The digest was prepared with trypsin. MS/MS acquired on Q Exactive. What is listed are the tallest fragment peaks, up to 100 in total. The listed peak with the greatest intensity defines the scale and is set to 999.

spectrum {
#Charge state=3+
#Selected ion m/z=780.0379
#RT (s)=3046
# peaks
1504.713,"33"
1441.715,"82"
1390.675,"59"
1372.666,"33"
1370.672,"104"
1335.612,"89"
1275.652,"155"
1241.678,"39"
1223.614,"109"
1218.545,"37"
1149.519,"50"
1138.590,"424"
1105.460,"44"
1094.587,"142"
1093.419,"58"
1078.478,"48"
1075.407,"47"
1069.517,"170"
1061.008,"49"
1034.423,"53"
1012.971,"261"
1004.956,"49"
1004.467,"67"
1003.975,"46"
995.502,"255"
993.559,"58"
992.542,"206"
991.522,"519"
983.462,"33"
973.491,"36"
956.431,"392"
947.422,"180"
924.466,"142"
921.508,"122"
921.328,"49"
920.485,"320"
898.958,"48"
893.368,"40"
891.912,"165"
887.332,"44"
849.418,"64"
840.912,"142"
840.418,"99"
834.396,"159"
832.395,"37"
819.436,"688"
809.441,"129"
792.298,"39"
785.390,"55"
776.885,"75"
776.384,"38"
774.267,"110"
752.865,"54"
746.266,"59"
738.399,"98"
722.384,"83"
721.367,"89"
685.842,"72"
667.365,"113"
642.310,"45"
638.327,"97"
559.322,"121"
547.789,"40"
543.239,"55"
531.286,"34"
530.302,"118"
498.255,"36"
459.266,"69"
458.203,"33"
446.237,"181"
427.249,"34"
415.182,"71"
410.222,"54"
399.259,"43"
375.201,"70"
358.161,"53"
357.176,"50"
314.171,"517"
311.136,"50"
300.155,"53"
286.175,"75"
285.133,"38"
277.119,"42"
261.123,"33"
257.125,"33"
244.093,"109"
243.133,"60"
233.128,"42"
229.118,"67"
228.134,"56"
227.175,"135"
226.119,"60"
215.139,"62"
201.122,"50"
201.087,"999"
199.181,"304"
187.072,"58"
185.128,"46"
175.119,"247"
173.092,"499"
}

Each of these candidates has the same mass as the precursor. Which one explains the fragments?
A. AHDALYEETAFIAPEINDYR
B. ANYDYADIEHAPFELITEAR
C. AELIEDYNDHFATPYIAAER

Option C. For the b and y ions, the match counts are 2 for A, 2 for B and 22 for C.

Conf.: confident, 99%
Assignments:
mz,ion
173.092,a2
175.119,y1
185.128,internal IA
199.181,internal LI-CO
201.087,b2
215.139,internal EL-CO
227.175,internal LI
233.128,internal PY-CO
243.133,internal EL
261.123,internal PY
285.133,internal HF
286.175,a3
314.171,b3
358.161,internal IED
375.201,y3
410.222,y7(2+)
446.237,y4
559.322,y5
638.327,y11(2+)
722.384,y6
752.865,y13(2+)
819.436,y7
834.396,b7
891.912,y15(2+)
920.485,y8
947.422,y16-H2O(2+)
956.431,y16(2+)
991.522,y9
1003.975,y17-H2O(2+)
1004.467,y17-NH3(2+)
1012.971,y17(2+)
1061.008,y18-NH3(2+)
1069.517,y18(2+)
1138.590,y10
1275.652,y11
1372.666,y12-H2O
1390.675,y12
1504.713,y13